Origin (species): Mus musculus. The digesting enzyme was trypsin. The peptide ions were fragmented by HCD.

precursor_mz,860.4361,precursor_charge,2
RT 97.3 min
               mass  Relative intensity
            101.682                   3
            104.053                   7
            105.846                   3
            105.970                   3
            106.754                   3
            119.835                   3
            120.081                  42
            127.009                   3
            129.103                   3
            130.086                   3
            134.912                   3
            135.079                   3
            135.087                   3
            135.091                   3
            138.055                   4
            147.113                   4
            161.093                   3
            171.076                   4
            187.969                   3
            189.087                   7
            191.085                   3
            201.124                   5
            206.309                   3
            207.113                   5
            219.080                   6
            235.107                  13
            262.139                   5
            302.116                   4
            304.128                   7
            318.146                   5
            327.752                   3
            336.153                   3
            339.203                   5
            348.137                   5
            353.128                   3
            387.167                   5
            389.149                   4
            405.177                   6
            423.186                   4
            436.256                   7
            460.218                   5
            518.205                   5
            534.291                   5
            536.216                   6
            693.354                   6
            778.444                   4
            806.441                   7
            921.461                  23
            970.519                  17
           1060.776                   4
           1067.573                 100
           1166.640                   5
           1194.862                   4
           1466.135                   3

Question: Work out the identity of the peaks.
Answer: 147.113 = y1 +K, 262.139 = y2 +D, 970.519 = y8, 1067.573 = y9 +P, 534.291 = y9²⁺, 1166.640 = y10 +V, 189.087 = b2 +TS, 336.153 = b3 +F, 423.186 = b4 +S, 129.103 = y1-H2O, 130.086 = y1-NH3, 171.076 = b2-H2O, 318.146 = b3-H2O, 405.177 = b4-H2O, 536.216 = b5-H2O, 161.093 = a2, 191.085 = int SM-CO, 207.113 = int SF-CO, 219.080 = int SM, 235.107 = int SF, 339.203 = int PLQ, 436.256 = int PPLQ, 693.354 = int PPLQQE, 104.053 = immonium M, 120.081 = immonium F

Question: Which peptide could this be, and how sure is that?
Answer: TSFSMVPPLQQELDK [99%]

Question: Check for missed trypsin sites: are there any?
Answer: There are none.

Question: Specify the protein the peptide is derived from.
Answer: Isochorismatase domain-containing protein 2B (Isoc2b, Q9DCC7), residues 83 to 97.

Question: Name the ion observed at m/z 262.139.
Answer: Peak m/z 262.139 -> y2: the last 2 residues (DK), charge 1+.

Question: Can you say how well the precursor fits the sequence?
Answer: That is an error of +1.6 ppm, since the calculated m/z is 860.4347.